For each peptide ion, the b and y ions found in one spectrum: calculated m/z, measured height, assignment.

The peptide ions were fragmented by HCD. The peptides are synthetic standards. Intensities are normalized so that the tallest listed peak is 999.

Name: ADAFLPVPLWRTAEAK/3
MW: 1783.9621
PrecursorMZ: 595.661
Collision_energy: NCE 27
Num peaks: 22
147.113 10 y1
187.071 69 b2
218.150 39 y2
258.108 129 b3
347.193 4 y3
405.177 89 b4
431.233 2 y7²⁺
487.775 1 y8²⁺
518.261 60 b5
536.301 340 y9²⁺
585.835 30 y10²⁺
634.362 999 y11²⁺
675.378 3 y6
690.904 342 y12²⁺
764.438 133 y13²⁺
799.956 93 y14²⁺
857.470 22 y15²⁺
861.458 8 y7
974.542 5 y8
1071.595 119 y9
1170.663 5 y10
1267.716 16 y11

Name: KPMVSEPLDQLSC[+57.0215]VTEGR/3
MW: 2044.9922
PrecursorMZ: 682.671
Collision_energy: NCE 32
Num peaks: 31
175.119 73 y1
226.155 44 b2
232.140 188 y2
361.183 104 y3
385.199 68 b7²⁺
404.685 22 y7²⁺
441.741 11 b8²⁺
456.264 125 b4
462.231 391 y4
499.255 77 b9²⁺
543.296 56 b5
561.299 305 y5
563.284 62 b10²⁺
619.826 31 b11²⁺
639.311 6 y11²⁺
663.342 7 b12²⁺
672.339 505 b6
687.838 16 y12²⁺
721.330 369 y6
743.357 8 b13²⁺
769.391 48 b7
808.362 999 y7
843.415 11 b15²⁺
882.475 168 b8
921.446 227 y8
959.456 9 y17²⁺
997.502 147 b9
1049.504 58 y9
1125.561 195 b10
1164.531 68 y10
1238.645 29 b11

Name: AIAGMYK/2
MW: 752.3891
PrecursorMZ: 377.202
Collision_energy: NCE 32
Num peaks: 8
147.113 552 y1
185.128 320 b2
256.166 10 b3
310.176 918 y2
441.217 126 y3
498.238 294 y4
569.275 999 y5
682.359 50 y6

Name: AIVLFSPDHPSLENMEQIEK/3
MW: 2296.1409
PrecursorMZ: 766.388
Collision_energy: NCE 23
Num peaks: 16
147.113 31 y1
185.128 350 b2
276.155 16 y2
284.197 547 b3
397.281 160 b4
544.349 74 b5
631.381 28 b6
659.321 24 y11²⁺
777.381 58 y6
833.891 268 y14²⁺
877.407 501 y15²⁺
950.941 999 y16²⁺
1007.483 634 y17²⁺
1020.467 20 y8
1057.017 516 y18²⁺
1317.635 29 y11

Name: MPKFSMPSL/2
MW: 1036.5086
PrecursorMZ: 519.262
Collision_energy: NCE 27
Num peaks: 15
132.102 358 y1
219.134 146 y2
229.101 49 b2
316.187 952 y3
357.195 49 b3
361.672 28 b6²⁺
410.198 67 b7²⁺
447.227 63 y4
453.741 287 y8²⁺
504.264 49 b4
591.296 303 b5
681.328 27 y6
722.336 999 b6
809.423 171 y7
906.475 809 y8

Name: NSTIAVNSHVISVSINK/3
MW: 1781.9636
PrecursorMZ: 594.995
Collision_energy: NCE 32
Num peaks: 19
147.113 273 y1
202.082 340 b2
261.156 362 y2
303.130 64 b3
374.240 75 y3
461.272 177 y4
498.795 66 y9²⁺
542.311 79 y10²⁺
599.333 205 y11²⁺
647.372 224 y6
648.867 387 y12²⁺
684.386 999 y13²⁺
740.928 429 y14²⁺
760.456 330 y7
791.452 289 y15²⁺
859.525 197 y8
996.584 93 y9
1083.616 41 y10
1197.659 123 y11

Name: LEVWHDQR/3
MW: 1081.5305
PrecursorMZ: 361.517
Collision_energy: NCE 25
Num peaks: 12
175.119 79 y1
243.134 259 b2
278.135 734 y4²⁺
303.178 574 y2
333.174 13 b5²⁺
371.175 972 y5²⁺
390.687 4 b6²⁺
418.204 496 y3
420.709 868 y6²⁺
485.230 926 y7²⁺
555.263 999 y4
741.343 417 y5

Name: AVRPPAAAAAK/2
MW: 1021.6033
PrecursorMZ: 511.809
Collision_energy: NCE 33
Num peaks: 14
147.113 999 y1
171.113 110 b2
218.150 563 y2
289.187 206 y3
327.214 336 b3
360.224 102 y4
367.719 391 b8²⁺
403.238 242 b9²⁺
592.357 196 b6
663.394 554 b7
696.404 338 y8
734.431 755 b8
805.468 965 b9
876.505 723 b10

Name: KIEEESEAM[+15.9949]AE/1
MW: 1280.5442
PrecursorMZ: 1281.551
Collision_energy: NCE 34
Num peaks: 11
242.186 46 b2
366.133 154 y3
371.229 156 b3
437.170 115 y4
500.271 203 b4
629.314 428 b5
716.346 296 b6
845.389 765 b7
916.426 999 b8
1063.461 313 b9
1134.498 285 b10

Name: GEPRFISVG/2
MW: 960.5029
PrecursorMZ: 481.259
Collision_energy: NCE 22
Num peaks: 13
175.108 340 y2
187.071 447 b2
262.140 173 y3
388.227 699 y7²⁺
394.208 192 b7²⁺
440.225 23 b4
443.743 338 b8²⁺
587.294 30 b5
678.393 13 y6
700.378 549 b6
775.446 919 y7
787.410 999 b7
886.478 51 b8

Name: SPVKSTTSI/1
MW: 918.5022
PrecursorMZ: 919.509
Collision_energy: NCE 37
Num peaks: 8
185.092 999 b2
219.134 69 y2
284.160 677 b3
412.255 255 b4
499.287 402 b5
600.335 103 b6
636.356 260 y6
701.383 54 b7

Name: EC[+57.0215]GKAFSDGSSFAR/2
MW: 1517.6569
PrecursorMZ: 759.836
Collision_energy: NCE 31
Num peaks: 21
175.119 158 y1
246.156 51 y2
290.081 195 b2
347.102 57 b3
393.224 38 y3
475.197 61 b4
480.257 51 y4
546.234 209 b5
567.289 28 y5
586.788 101 y11²⁺
615.299 172 y12²⁺
624.310 572 y6
693.302 83 b6
695.314 183 y13²⁺
739.337 212 y7
826.369 650 y8
895.361 54 b8
973.437 785 y9
1044.474 999 y10
1172.569 59 y11
1229.591 210 y12

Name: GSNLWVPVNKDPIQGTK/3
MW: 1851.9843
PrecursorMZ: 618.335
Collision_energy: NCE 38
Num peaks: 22
145.061 69 b2
147.113 196 y1
248.160 57 y2
259.104 229 b3
305.182 180 y3
322.192 21 y6²⁺
372.188 75 b4
433.241 165 y4
443.753 31 y8²⁺
500.775 114 y9²⁺
546.325 58 y5
550.309 84 y10²⁺
558.267 31 b5
598.835 522 y11²⁺
643.377 999 y6
648.370 91 y12²⁺
741.409 34 y13²⁺
758.404 272 y7
886.499 120 y8
1000.542 265 y9
1099.611 88 y10
1196.663 247 y11